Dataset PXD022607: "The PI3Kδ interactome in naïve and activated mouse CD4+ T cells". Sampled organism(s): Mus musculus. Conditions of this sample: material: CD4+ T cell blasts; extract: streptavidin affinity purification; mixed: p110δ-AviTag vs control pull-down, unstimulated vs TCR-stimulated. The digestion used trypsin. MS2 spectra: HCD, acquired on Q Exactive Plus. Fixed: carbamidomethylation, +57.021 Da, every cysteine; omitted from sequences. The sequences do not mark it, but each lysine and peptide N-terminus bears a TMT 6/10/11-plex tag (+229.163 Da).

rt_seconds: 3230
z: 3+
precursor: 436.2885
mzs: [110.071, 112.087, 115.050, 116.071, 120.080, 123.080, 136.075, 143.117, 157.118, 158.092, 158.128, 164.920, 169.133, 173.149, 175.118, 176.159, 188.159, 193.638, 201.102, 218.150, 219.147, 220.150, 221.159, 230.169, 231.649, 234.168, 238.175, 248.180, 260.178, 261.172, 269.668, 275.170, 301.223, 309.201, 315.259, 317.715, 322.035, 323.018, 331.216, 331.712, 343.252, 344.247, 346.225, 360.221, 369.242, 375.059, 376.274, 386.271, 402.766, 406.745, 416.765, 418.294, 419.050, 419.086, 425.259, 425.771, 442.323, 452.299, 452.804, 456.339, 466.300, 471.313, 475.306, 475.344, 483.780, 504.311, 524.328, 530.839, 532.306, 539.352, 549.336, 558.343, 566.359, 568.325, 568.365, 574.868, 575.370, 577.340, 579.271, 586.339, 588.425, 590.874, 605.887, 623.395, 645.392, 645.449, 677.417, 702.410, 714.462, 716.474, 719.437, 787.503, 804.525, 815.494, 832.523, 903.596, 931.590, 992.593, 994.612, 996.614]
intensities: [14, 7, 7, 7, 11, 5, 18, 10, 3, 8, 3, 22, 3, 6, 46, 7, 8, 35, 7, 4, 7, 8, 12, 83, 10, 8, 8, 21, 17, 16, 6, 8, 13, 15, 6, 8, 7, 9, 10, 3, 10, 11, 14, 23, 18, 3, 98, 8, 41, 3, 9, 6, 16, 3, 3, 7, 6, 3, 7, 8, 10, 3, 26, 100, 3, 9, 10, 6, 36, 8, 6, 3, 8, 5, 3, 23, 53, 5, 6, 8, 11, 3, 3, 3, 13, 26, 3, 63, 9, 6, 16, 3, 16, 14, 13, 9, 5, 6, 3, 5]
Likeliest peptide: RYIGIVK
Confidence in the match: 99%
Other contenders: none close
Mods: only the fixed ones | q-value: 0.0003
Peak labels: 112.087 imm. R-NH3, 136.075 imm. Y, 193.638 b1 2+, 230.169 whole tag, 238.175 y2 2+, 275.170 b2 2+, 331.712 b3 2+, 360.221 b4 2+, 376.274 y1, 386.271 b1, 416.765 b5 2+, 466.300 b6 2+, 475.344 y2, 532.306 b2-NH3, 549.336 b2, 588.425 y3, 645.392 b3-NH3, 645.449 y4, 702.410 b4-NH3, 719.437 b4, 804.525 a5, 815.494 b5-NH3, 832.523 b5, 903.596 a6, 931.590 b6